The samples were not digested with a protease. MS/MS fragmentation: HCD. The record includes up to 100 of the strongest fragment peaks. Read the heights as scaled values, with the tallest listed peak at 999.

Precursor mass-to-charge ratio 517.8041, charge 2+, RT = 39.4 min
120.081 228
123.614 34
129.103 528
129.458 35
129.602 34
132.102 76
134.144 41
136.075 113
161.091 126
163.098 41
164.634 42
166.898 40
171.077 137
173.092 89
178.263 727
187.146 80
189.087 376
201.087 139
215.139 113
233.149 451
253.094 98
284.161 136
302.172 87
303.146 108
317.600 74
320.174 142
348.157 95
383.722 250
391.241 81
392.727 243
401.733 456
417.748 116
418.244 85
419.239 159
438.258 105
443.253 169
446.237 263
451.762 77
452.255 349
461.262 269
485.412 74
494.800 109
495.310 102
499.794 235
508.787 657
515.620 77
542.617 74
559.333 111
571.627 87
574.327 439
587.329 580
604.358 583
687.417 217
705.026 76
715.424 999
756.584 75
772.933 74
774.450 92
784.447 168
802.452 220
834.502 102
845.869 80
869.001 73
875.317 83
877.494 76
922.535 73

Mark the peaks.
mz,ion
132.102,y1
136.075,imm Y
215.139,y2-H2O
233.149,y2
302.172,y3-H2O
303.146,b2-NH3
320.174,b2
391.241,a3
392.727,b7-H2O++
401.733,b7++
419.239,b3
443.253,b8-H2O++
452.255,b8++
559.333,a5
587.329,b5
715.424,b6
784.447,b7-H2O
802.452,b7

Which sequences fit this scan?
YRVPAKSTL
ID confidence: almost certain

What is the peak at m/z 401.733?
The ion b7++ gives the peak at m/z 401.733; it corresponds to the first 7 residues (YRVPAKS), charge 2+.

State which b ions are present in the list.
b2, b3, b5, b6, b7 and b8.

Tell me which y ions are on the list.
y1 and y2.

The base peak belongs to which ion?
The ion b6 gives the peak at m/z 715.424; it corresponds to the first 6 residues (YRVPAK), charge 1+.